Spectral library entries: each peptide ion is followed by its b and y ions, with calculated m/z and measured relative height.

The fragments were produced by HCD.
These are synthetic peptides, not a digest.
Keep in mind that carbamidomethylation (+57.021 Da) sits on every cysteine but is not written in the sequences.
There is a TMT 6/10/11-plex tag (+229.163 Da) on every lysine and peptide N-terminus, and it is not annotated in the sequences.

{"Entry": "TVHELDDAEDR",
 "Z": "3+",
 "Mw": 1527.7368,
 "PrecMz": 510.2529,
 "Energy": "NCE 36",
 "mz_values": [175.119,284.176,290.146,331.218,348.698,405.240,419.188,430.286,462.753,490.226,520.267,550.236,555.785,567.345,605.253,696.388,720.279,833.364,962.406],
 "intensity_values": [34.0,61.0,18.0,22.0,49.0,4.0,7.0,100.0,9.0,34.0,14.0,2.0,2.0,40.0,35.0,12.0,60.0,47.0,22.0],
 "label": ["y1","b3^2","y2","b1","b4^2","b5^2","y3","b2","b6^2","y4","b7^2","y9^2","b8^2","b3","y5","b4","y6","y7","y8"]}

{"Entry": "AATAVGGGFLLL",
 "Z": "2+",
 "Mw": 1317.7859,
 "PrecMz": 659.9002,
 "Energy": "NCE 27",
 "mz_values": [245.186,358.270,372.244,473.292,544.329,643.398,700.419,757.441,814.462,961.530,1074.615],
 "intensity_values": [42.1,5.3,1.8,1.8,8.8,24.6,7.0,7.0,100.0,93.0,50.9],
 "label": ["y2","y3","b2","b3","b4","b5","b6","b7","b8","b9","b10"]}

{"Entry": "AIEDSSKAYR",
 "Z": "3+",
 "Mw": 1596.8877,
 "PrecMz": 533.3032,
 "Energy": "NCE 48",
 "mz_values": [175.119,301.207,338.182,383.742,409.219,414.291,470.774,528.288,543.334,595.345,630.864,649.351,658.361,745.393,832.425,940.541,1184.611],
 "intensity_values": [100.0,74.0,12.0,5.0,16.0,51.0,44.0,8.0,38.0,25.0,7.0,6.0,55.0,8.0,10.0,7.0,4.0],
 "label": ["y1","b1","y2","y4^2","y3","b2","y6^2","y7^2","b3","b7^2","b8^2","y9^2","b4","b5","b6","y6","y8"]}

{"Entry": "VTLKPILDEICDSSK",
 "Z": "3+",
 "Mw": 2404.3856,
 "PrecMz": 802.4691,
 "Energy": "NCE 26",
 "mz_values": [329.239,376.276,413.202,430.286,450.818,463.308,469.744,499.344,543.370,550.340,555.886,612.428,648.321,665.367,669.942,734.463,753.390,791.005,825.397,871.020,900.628,928.534,932.018,938.481,972.050,988.561,1015.566,1039.084,1067.524,1182.551,1295.635,1505.772],
 "intensity_values": [15.0,9.0,5.0,3.0,39.0,7.0,2.0,2.0,3.0,43.0,18.0,27.0,1.0,14.0,100.0,37.0,4.0,49.0,30.0,14.0,4.0,47.0,5.0,9.0,4.0,4.0,3.0,17.0,27.0,7.0,4.0,7.0],
 "label": ["b1","y1","y5^2","b2","b4^2","y2","y6^2","b5^2","b3","y3","b6^2","b7^2","y9^2","y4","b8^2","b9^2","y11^2","b10^2","y5","b11^2","b4","b12^2","y12^2","y6","b13^2","y13^2","b14^2","y14^2","y7","y8","y9","y11"]}

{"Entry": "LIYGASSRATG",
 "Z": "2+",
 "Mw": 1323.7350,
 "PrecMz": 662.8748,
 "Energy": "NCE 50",
 "mz_values": [177.087,248.124,343.254,404.225,456.338,491.257,578.289,619.402,649.326,676.423,706.348,747.460,834.492,869.411,921.524,982.495],
 "intensity_values": [12.0,2.0,100.0,6.0,58.0,5.0,5.0,22.0,2.0,40.0,7.0,12.0,4.0,3.0,2.0,3.0],
 "label": ["y2","y3","b1","y4","b2","y5","y6","b3","y7","b4","y8","b5","b6","y9","b7","y10"]}

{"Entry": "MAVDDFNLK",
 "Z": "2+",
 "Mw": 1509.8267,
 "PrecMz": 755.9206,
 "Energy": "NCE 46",
 "mz_values": [361.211,376.276,432.248,433.253,489.360,531.316,603.403,646.343,750.471,761.370,865.498,908.439,980.525,1022.481],
 "intensity_values": [100.0,42.0,80.0,13.0,20.0,19.0,9.0,30.0,9.0,58.0,3.0,6.0,3.0,6.0],
 "label": ["b1","y1","b2","y5^2","y2","b3","y3","b4","y4","b5","y5","b6","y6","b7"]}